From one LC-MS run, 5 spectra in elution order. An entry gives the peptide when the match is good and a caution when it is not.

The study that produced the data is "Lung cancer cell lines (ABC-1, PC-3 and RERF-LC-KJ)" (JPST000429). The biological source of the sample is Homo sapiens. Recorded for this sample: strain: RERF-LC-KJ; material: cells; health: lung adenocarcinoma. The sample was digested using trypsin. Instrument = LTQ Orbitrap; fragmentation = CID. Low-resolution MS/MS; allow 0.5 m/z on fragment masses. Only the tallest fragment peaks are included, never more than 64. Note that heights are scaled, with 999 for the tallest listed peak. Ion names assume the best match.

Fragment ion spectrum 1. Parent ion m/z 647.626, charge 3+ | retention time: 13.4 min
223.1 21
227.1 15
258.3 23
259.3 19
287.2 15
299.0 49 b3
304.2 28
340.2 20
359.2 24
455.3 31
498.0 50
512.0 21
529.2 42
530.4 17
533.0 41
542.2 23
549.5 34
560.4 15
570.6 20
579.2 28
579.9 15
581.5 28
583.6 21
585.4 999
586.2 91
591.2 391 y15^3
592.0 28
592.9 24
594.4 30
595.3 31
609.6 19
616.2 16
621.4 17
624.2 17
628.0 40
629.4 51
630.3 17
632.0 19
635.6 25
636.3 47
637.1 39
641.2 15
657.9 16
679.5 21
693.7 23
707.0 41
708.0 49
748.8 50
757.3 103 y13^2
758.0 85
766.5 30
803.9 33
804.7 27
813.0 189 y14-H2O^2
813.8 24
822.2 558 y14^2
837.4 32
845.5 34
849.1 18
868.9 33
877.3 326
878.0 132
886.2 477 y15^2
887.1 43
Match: AVQETDDTSHQEAAC[+71.0371]HK
Probability: 0.65

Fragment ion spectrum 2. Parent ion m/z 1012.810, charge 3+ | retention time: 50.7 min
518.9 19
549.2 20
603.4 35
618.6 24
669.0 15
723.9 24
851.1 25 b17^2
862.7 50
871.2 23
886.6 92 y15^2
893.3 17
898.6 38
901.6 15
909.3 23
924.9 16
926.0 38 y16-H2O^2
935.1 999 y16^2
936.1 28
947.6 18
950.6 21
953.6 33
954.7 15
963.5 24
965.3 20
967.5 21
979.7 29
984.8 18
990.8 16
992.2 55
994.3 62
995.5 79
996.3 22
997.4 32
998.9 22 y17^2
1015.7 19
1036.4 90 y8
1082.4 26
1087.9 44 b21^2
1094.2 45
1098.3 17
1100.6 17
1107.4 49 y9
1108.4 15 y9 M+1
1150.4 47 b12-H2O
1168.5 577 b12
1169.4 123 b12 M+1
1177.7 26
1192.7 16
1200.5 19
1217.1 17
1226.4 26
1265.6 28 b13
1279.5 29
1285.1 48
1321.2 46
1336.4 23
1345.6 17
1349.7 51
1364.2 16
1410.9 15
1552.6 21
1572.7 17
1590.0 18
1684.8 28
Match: PGPEGEGSLESQPPPLQTQAC[+71.0371]PESSC[+71.0371]LR
Probability: 0.90
Taxon: Homo sapiens

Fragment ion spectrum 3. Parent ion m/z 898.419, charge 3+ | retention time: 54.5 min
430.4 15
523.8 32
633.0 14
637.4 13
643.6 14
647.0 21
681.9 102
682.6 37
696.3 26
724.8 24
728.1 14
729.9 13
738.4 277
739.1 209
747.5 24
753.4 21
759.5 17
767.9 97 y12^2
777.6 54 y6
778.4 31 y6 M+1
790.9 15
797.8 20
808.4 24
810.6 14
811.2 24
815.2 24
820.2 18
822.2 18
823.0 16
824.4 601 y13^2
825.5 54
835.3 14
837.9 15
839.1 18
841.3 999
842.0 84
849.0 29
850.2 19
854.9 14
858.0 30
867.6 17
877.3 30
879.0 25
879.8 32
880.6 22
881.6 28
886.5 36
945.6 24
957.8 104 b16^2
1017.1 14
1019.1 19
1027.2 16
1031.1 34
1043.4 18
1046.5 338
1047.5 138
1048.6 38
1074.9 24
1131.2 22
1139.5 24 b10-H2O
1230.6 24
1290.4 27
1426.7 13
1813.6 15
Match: LEESGWQVNNNM(+15.99)NHNMNKNVFR via the M+2 peak
Probability: 0.55

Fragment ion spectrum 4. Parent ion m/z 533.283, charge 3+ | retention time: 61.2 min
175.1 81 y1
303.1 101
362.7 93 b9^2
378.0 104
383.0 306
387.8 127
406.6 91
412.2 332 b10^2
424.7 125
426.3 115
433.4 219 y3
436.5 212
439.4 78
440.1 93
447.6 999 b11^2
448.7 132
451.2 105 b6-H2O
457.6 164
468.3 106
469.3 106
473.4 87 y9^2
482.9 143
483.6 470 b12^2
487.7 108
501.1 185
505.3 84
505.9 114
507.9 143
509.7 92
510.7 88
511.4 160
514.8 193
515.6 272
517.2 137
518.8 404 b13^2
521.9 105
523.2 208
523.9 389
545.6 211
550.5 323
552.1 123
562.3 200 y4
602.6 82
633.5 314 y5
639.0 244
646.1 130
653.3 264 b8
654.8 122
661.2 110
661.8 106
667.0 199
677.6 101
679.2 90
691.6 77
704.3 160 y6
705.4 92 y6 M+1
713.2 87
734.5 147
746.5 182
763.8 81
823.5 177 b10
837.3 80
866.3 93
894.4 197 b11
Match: PSAAAAAIAVAAAEEER
Probability: 0.90
Modifications: none
Backbone bonds with an ion: 8 of 16

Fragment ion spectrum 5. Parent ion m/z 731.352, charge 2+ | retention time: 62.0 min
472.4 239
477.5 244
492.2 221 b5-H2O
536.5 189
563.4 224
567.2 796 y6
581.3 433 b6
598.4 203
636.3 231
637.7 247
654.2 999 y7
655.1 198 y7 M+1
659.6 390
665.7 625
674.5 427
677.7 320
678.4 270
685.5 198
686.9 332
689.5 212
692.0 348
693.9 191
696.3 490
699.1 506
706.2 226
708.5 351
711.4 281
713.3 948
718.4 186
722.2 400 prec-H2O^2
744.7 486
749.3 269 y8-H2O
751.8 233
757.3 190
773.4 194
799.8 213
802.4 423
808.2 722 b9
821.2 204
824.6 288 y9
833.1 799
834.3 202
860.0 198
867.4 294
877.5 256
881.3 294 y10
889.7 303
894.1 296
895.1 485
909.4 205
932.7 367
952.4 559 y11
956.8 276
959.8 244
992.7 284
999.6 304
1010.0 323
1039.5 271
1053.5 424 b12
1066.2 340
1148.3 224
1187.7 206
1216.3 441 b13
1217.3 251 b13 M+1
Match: TTSGYAGGLSSAYGGL
Probability: 0.90
Modifications: none
Backbone bonds with an ion: 7 of 15
Taxon: Homo sapiens